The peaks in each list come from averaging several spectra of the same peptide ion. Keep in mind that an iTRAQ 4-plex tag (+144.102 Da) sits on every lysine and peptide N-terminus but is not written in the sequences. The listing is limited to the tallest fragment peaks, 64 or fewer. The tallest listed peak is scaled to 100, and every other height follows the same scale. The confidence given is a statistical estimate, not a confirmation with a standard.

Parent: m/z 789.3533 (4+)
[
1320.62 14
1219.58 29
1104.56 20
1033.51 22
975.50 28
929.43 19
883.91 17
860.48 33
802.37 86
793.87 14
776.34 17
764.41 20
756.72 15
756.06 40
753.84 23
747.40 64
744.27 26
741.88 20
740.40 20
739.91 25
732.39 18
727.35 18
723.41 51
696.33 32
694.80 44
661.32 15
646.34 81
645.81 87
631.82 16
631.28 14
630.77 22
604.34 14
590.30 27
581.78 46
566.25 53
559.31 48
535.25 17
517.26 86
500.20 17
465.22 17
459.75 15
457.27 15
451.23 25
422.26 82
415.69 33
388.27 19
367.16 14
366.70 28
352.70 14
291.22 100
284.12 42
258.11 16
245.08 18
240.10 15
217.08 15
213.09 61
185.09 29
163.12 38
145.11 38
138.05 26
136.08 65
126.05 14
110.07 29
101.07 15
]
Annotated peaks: 291.22 y(1), 422.26 y(2), 559.31 y(3), 747.40 y(5), 860.48 y(6), 975.50 y(7), 1104.56 y(8), 1219.58 y(9), 1320.62 y(10), 696.33 y(11)++, 753.84 y(12)++, 802.37 y(13)++, 535.25 y(13)+++, 883.91 y(14)++, 415.69 b(5)++, 929.43 b(6), 465.22 b(6)++, 566.25 b(8)++, 630.77 b(9)++, 694.80 b(10)++, 776.34 b(11)++, 604.34 b(4)-H3PO4, 732.39 b(5)-H3PO4, 366.70 b(5)-H3PO4++, 459.75 b(7)-H3PO4++, 1033.51 b(8)-H3PO4, 517.26 b(8)-H3PO4++, 581.78 b(9)-H3PO4++, 645.81 b(10)-H3PO4++, 727.35 b(11)-H3PO4++, 185.09 internal PD-CO, 213.09 internal PD, 217.08 internal TD, 240.10 internal EQ-H2O, 245.08 internal DE, 258.11 internal EQ, 284.12 internal PDA, 500.20 internal PDATD, 101.07 imm Q, 110.07 imm H, 136.08 imm Y, 145.11 intact tag, 631.28 b(9)++ iso1
Candidates, best first: {"SRS[+79.9663]FQVSDEQYPDATDEDLTSHMK": "55%", "S[+79.9663]RSFQVSDEQYPDATDEDLTSHMK": "45%"}
The fragments leave the site open.
Source protein: Osteopontin (Spp1, P10923)
Residues: 156-179
Organism: Mus musculus

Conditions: Sample: Mus musculus. Fragmentation mode: HCD.